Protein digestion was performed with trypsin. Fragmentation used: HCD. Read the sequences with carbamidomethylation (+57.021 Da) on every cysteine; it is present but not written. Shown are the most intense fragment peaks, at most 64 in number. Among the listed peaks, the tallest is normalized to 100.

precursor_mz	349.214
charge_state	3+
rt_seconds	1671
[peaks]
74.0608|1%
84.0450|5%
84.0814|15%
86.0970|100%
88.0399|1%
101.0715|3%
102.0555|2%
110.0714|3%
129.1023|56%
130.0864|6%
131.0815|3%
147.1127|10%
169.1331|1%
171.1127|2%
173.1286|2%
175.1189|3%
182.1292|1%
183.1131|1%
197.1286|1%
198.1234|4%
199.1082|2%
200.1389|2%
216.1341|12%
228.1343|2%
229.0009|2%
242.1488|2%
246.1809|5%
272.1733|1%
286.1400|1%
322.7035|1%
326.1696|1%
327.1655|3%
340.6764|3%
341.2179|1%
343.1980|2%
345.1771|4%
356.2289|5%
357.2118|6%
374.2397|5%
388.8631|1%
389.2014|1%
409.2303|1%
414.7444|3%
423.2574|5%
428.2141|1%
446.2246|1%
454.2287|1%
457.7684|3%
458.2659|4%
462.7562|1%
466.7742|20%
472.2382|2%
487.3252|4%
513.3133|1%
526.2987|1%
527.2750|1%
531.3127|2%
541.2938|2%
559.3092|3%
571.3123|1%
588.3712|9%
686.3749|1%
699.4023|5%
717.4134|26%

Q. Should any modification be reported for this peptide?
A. No modification to report.

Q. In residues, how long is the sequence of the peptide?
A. It contains 9 residues.

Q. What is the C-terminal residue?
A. The residue is lysine (K).

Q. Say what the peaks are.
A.
* 147.11 = y1
* 74.06 = y1++
* 246.18 = y2
* 374.24 = y3
* 487.33 = y4
* 588.37 = y5
* 717.41 = y6
* 423.26 = y7++
* 466.77 = y8++
* 458.27 = b4
* 559.31 = b5
* 129.10 = y1-H2O
* 130.09 = y1-NH3
* 356.23 = y3-H2O
* 357.21 = y3-NH3
* 699.40 = y6-H2O
* 414.74 = y7-NH3++
* 457.77 = y8-H2O++
* 183.11 = b2-H2O
* 541.29 = b5-H2O
* 173.13 = a2
* 531.31 = a5
* 198.12 = internal SK-H2O
* 200.14 = internal QV-CO
* 216.13 = internal SK
* 228.13 = internal QV
* 242.15 = internal IQ
* 327.17 = internal SKE-H2O
* 341.22 = internal IQV
* 343.20 = internal TIQ
* 345.18 = internal SKE
* 446.22 = internal SKET
* 472.24 = internal ETIQ
* 84.05 = Imm-E-H2O
* 84.08 = Imm-K-NH3
* 86.10 = Imm-L/I
* 101.07 = Imm-Q
* 102.06 = Imm-E

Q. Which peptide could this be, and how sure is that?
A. ISKETIQVK
Chance of being right: 0.99